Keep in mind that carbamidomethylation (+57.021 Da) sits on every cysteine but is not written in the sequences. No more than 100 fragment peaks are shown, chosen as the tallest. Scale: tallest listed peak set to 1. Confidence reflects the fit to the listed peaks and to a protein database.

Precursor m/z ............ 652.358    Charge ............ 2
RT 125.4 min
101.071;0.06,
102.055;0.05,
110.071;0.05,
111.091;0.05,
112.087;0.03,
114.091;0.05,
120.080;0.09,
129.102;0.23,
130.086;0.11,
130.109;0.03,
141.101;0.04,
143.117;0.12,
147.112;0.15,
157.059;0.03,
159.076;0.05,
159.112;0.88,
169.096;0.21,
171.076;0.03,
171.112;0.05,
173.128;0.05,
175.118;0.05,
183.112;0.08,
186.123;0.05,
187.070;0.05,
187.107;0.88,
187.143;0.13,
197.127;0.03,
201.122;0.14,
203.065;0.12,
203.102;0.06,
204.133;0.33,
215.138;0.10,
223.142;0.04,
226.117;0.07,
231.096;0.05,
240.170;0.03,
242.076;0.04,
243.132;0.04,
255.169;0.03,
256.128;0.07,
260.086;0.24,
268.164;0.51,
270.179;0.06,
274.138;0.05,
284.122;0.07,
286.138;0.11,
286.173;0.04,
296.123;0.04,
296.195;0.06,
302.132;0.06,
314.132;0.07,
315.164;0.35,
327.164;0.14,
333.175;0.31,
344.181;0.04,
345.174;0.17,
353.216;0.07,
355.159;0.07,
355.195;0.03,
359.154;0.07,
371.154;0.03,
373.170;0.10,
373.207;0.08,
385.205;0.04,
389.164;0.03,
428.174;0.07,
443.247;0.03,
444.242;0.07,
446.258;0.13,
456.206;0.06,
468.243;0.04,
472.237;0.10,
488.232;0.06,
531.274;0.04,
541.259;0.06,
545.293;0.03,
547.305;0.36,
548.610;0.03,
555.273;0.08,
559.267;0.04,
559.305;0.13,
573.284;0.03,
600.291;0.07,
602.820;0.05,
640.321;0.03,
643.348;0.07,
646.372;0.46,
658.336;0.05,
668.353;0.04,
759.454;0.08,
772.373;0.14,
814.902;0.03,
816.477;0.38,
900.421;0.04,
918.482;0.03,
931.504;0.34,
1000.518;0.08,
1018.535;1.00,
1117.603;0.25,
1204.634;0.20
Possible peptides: {"VSVSDGIVTIEGK": 0.99}
Modifications: none
Formula: C56H98N14O21
Matched intensity: 80%
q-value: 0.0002
Measured neutral mass: 1302.701 Da
Labelled peaks:
immonium E: 102.06
y1-18: 129.10
y1-17: 130.09
int(GI-28): 143.12
y1: 147.11
int(EG-28): 159.08
a2: 159.11
b2-18: 169.10
int(GI): 171.11
int(VT-28): 173.13
int(VT-18): 183.11
y2-18: 186.12
int(EG): 187.07
b2: 187.11
int(TI-28): 187.14
int(TI-18): 197.13
int(VT): 201.12
int(SD): 203.07
y2: 204.13
int(TI): 215.14
int(SDG-18): 242.08
int(IE): 243.13
int(SVS-18): 256.13
int(SDG): 260.09
b3-18: 268.16
int(GIV): 270.18
int(SVS): 274.14
int(VSD-18): 284.12
int(DGI): 286.14
b3: 286.17
int(VSD): 302.13
y3-18: 315.16
y3: 333.18
int(TIE): 344.18
b4-18: 355.20
int(VSDG): 359.15
int(SDGI): 373.17
b4: 373.21
int(DGIV): 385.21
int(SVSD): 389.16
int(VTIE): 443.25
y4: 446.26
b5: 488.23
y5: 547.31
y11^2+: 559.31
y12^2+: 602.82
b7-18: 640.32
precursor-18^2+: 643.35
y6: 646.37
b7: 658.34
y7: 759.45
y8: 816.48
y9: 931.50
y10-18: 1000.52
y10: 1018.54
y11: 1117.60
y12: 1204.63

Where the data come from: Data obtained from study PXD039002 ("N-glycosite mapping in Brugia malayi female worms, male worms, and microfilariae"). The biological material was derived from Brugia malayi. Recorded for this sample: material: whole worms; time: adult male; treatment: PNGase F deglycosylation in 18O water; extract: total tryptic peptides (no enrichment). Proteins were digested with trypsin. Analysis was carried out on Q Exactive.